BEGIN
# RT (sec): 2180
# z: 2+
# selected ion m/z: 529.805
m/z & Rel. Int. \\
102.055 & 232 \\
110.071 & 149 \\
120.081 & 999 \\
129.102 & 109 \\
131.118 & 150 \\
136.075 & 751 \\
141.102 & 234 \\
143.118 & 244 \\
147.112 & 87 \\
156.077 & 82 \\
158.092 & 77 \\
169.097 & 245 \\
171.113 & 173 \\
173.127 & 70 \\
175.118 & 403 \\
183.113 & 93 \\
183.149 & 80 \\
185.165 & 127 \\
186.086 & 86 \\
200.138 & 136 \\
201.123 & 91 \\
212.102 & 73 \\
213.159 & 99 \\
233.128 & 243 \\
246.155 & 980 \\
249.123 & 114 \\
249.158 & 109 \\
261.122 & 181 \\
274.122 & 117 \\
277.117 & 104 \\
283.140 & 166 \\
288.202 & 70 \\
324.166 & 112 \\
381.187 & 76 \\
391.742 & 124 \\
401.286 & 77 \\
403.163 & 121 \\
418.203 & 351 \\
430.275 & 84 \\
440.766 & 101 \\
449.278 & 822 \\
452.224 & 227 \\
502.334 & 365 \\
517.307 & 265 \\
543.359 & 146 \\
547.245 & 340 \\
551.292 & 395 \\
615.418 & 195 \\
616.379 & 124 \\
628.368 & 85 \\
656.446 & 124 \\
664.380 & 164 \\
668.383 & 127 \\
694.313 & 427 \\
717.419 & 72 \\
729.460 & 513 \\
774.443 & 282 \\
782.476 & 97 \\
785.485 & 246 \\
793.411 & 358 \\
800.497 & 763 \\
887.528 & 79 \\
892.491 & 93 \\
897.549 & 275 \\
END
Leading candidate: LC(cam)EILLAAR
Est. probability: 0.99
Formula: C46H83N13O13S
Calculated mass: 1057.5954 Da
Matched intensity: 17%
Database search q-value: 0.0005
Precursor neutral mass: 1057.595 Da
Residues the ladder does not order: L1-C2, L6-A7
Assignments:
- 175.118: y1
- 246.155: y2
- 430.275: y4
- 543.359: y5
- 656.446: y6
- 785.485: y7
- 274.122: b2
- 403.163: b3
- 158.092: y1-17
- 102.055: imm. E
Probably mixed in: SVHGAVIEVFEGDAR/3 at m/z 529.27, with b3 324.166, b4 381.187, y4 418.203, b5 452.224, y5 547.245, b6 551.292, b7 664.380, y6 694.313, b9 892.491

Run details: Organism of origin: Arabidopsis thaliana. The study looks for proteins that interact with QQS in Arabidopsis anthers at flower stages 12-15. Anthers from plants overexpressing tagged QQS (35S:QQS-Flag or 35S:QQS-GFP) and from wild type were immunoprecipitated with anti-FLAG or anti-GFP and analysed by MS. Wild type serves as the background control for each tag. The protease here was trypsin. Fragment spectra were generated by HCD and measured on LTQ.